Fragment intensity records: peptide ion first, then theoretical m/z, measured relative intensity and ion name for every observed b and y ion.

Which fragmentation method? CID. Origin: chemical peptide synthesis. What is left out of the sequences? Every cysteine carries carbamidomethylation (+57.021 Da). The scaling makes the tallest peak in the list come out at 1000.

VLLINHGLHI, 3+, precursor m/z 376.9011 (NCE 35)
[213.16,100] b2
[345.72,20] b6++
[402.23,60] y7++
[458.77,1000] y8++
[515.31,90] y9++

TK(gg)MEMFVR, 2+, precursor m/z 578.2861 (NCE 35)
[175.12,40] y1
[274.19,50] y2
[341.17,50] y5++
[344.19,260] b2
[421.26,140] y3
[441.70,10] b6++
[475.23,110] b3
[491.23,10] b7++
[527.76,180] y7++
[552.30,200] y4
[604.28,50] b4
[681.34,220] y5
[735.32,40] b5
[812.38,1000] y6
[882.38,80] b6
[981.45,110] b7

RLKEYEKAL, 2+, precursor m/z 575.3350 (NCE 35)
[331.23,50] y3
[398.29,40] b3
[410.22,20] b6++
[460.28,20] y4
[474.27,950] b7++
[509.79,1000] b8++
[527.33,60] b4
[623.34,30] y5
[690.39,50] b5
[819.44,240] b6
[947.53,40] b7

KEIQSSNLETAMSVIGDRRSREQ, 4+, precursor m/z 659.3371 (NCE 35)
[225.79,10] y5+++
[258.14,30] b2
[277.82,160] y6+++
[338.18,10] y5++
[371.23,50] b3
[372.87,10] y9+++
[416.23,320] y6++
[432.22,40] y3
[434.90,10] y11+++
[450.74,30] b8++
[473.74,20] y7++
[478.58,20] y12+++
[499.29,40] b4
[502.26,70] y8++
[515.26,40] b9++
[519.25,40] y4
[558.80,120] y9++
[565.79,20] b10++
[578.96,100] y15+++
[586.32,60] b5
[601.31,40] b11++
[608.33,50] y10++
[616.65,100] y16+++
[666.83,10] b12++
[673.35,30] b6
[675.35,20] y5
[683.68,80] y18+++
[710.34,50] b13++
[712.69,500] y19+++
[717.37,140] y12++
[735.04,30] b20+++
[752.89,100] y13++
[755.37,140] y20+++
[759.88,30] b14++
[787.39,380] b7
[793.07,1000] y21+++
[803.41,260] y14++
[816.42,50] b15++
[830.09,610] b22+++
[831.45,440] y6
[836.08,870] y22+++
[844.93,40] b16++
[867.93,170] y15++
[900.48,90] b8
[902.44,60] b17++
[924.47,50] y16++
[981.49,20] y17++
[1025.01,40] y18++
[1029.52,50] b9
[1068.53,110] y19++
[1116.59,30] y9
[1130.57,10] b10
[1132.56,30] y20++
[1201.61,20] b11
[1803.88,20] b17

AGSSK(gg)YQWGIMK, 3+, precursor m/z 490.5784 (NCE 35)
[147.11,40] y1
[216.10,40] b3
[273.14,20] b5++
[278.15,70] y2
[303.13,30] b4
[317.67,150] y5++
[354.67,260] b6++
[381.70,250] y6++
[391.24,100] y3
[418.70,300] b7++
[448.26,570] y4
[463.23,290] y7++
[511.74,130] b8++
[540.25,60] b9++
[545.27,120] b5
[584.30,120] y8++
[596.79,460] b10++
[627.82,210] y9++
[634.34,1000] y5
[662.31,200] b11++
[671.33,630] y10++
[699.85,290] y11++
[708.33,100] b6
[762.40,160] y6
[836.39,80] b7
[925.46,20] y7

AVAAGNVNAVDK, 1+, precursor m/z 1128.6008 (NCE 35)
[361.21,30] y3
[370.21,20] b5
[432.25,80] y4
[484.25,90] b6
[546.29,650] y5
[583.32,300] b7
[645.36,320] y6
[697.36,220] b8
[759.40,200] y7
[768.40,860] b9
[816.42,630] y8
[867.47,670] b10
[887.46,810] y9
[958.50,1000] y10
[982.50,630] b11
[1057.56,30] y11